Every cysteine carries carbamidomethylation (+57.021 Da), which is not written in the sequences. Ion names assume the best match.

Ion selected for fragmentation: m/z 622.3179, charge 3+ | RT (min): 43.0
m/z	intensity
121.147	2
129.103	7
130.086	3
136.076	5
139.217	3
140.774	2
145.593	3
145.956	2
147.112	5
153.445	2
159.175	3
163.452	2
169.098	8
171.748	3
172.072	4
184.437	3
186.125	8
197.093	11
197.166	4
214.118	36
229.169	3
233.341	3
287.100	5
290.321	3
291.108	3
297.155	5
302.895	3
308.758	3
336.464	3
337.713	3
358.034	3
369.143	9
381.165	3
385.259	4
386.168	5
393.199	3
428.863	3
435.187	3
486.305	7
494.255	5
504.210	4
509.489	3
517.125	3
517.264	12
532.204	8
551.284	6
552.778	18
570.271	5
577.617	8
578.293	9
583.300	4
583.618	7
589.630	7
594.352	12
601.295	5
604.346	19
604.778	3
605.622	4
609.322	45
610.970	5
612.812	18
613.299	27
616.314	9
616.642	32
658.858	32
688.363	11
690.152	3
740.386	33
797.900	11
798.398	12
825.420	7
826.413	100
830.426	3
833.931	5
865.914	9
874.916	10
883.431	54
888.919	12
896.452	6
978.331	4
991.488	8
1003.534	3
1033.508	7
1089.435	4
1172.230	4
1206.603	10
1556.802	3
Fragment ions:
  385.26 y3
  688.36 y6
  825.42 y7
  896.45 y8
  1033.51 y9
  517.26 y9++
  552.78 y10++
  609.32 y11++
  658.86 y12++
  740.39 y13++
  797.90 y14++
  826.41 y15++
  883.43 y16++
  214.12 b2
  386.17 b4
  874.92 y16-NH3++
  197.09 b2-NH3
  369.14 b4-NH3
  532.20 b5-NH3
  186.13 a2
  616.31 prec-H2O+++
  616.64 prec-NH3+++
  172.07 int NG
  287.10 int NGD
  435.19 int GDYV
  136.08 Y immonium
  798.40 y14++ iso1
Ranked matches: {"VNGDYVLAHAHSSELPR": 0.90}
Modified residues: none
Formula: C81H125N25O26
Calculated mass: 1863.9228 Da
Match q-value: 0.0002
Observed mass: 1863.932 Da

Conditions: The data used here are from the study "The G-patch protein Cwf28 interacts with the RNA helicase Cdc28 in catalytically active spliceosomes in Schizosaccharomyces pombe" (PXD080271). Taxon: Schizosaccharomyces pombe. The proteins had been digested by trypsin. Fragmentation was carried out by HCD, with LTQ Orbitrap Elite as the instrument.